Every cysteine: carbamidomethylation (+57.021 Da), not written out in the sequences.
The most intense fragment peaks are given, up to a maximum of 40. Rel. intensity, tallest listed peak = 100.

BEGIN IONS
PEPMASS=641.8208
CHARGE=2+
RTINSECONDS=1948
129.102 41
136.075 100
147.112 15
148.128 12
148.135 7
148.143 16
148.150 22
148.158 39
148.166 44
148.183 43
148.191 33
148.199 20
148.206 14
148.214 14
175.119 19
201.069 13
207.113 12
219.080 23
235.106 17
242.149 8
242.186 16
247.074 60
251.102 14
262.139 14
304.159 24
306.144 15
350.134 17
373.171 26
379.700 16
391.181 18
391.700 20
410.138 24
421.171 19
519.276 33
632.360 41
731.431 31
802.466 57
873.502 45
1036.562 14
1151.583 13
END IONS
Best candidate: MDYAAVLKEDK (near certain)
Calculated monoisotopic mass: 1281.6275 Da | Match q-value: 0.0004 | Neutral mass: 1281.627 Da | Residues the ladder does not order: none
Labelled peaks: 129.102 -> y1-H2O+ | 136.075 -> Y immonium | 147.112 -> y1+ | 207.113 -> internal YA-CO | 219.080 -> a2+ | 235.106 -> internal YA | 242.149 -> internal AAV | 242.186 -> internal LK | 247.074 -> b2+ | 262.139 -> y2+ | 306.144 -> internal YAA | 350.134 -> internal DYA | 373.171 -> y3-H2O+ | 391.181 -> y3+ | 410.138 -> b3+ | 421.171 -> internal DYAA | 519.276 -> y4+ | 632.360 -> y5+ | 731.431 -> y6+ | 802.466 -> y7+ | 873.502 -> y8+ | 1036.562 -> y9+ | 1151.583 -> y10+

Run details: Proteolysis: trypsin. Spectra were acquired on Orbitrap Fusion.